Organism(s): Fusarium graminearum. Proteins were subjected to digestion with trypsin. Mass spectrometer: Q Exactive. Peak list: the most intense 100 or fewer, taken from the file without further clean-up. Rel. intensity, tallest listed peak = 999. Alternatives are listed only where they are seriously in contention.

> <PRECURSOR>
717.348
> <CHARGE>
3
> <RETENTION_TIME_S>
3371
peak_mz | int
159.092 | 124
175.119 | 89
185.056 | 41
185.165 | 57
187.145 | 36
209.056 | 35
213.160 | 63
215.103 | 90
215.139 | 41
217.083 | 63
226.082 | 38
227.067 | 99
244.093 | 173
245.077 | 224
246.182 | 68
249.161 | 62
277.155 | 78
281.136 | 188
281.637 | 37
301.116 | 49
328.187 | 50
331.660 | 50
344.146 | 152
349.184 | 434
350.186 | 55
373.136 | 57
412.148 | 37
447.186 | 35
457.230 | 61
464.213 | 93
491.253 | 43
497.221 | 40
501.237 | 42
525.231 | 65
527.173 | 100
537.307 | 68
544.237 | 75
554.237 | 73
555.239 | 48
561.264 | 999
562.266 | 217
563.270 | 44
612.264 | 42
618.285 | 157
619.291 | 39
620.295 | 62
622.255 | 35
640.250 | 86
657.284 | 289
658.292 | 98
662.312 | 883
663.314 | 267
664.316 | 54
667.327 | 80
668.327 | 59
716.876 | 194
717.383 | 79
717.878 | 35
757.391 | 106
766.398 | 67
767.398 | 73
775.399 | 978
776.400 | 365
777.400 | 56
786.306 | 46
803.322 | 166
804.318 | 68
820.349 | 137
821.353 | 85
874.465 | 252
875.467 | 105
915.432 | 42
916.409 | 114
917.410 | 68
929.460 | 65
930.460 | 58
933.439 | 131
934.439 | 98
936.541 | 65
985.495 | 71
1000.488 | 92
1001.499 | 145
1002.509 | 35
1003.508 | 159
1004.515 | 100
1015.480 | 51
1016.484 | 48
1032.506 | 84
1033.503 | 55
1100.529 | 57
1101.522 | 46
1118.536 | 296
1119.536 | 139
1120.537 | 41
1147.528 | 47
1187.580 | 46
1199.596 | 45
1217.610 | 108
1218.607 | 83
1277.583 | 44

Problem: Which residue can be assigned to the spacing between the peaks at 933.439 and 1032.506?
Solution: Gap of 99.067 observed, consistent with residue mass 99.068 for valine (V).

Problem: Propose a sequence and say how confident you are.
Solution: DQEGNIYLVDEVLTPDSSR [very strong]

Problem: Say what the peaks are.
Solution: 175.12 y1 | 349.18 y3 | 464.21 y4 | 561.26 y5 | 281.14 y5 2+ | 662.31 y6 | 331.66 y6 2+ | 775.40 y7 | 874.47 y8 | 1003.51 y9 | 1118.54 y10 | 1217.61 y11 | 244.09 b2 | 373.14 b3 | 657.28 b6 | 820.35 b7 | 933.44 b8 | 1032.51 b9 | 1147.53 b10 | 447.19 y4-NH3 | 544.24 y5-NH3 | 757.39 y7-H2O | 985.50 y9-H2O | 1100.53 y10-H2O | 1199.60 y11-H2O | 226.08 b2-H2O | 227.07 b2-NH3 | 412.15 b4-H2O | 527.17 b5-NH3 | 803.32 b7-NH3 | 916.41 b8-NH3 | 1015.48 b9-NH3 | 1119.54 a10 | 185.17 int(LV-CO) | 187.15 int(LT-CO) | 213.16 int(LV) | 215.10 int(VD) | 215.14 int(LT) | 217.08 int(DE-CO) | 245.08 int(DE) | 249.16 int(IY-CO) | 277.16 int(IY) | 301.12 int(EGN) | 328.19 int(LVD) | 344.15 int(VDE) | 457.23 int(LVDE) | 491.25 int(YLVD) | 281.64 y5 2+ iso1 | 350.19 y3 iso1 | 562.27 y5 iso1 | 563.27 y5 iso2 | 658.29 b6 iso1 | 663.31 y6 iso1 | 664.32 y6 iso2 | 776.40 y7 iso1 | 777.40 y7 iso2 | 821.35 b7 iso1 | 875.47 y8 iso1 | 917.41 b8-NH3 iso1 | 934.44 b8 iso1 | 1004.52 y9 iso1 | 1016.48 b9-NH3 iso1 | 1033.50 b9 iso1 | 1120.54 a10 iso1 | 1218.61 y11 iso1

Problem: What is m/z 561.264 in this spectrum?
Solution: m/z 561.264 is identified as y5, representing the last 5 residues (PDSSR), charge 1+.

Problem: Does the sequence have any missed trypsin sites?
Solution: There are none.

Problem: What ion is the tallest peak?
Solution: Assignment for m/z 561.264: y5, i.e. the last 5 residues (PDSSR), charge 1+.

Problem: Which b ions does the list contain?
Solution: b2, b3, b6, b7, b8, b9 and b10.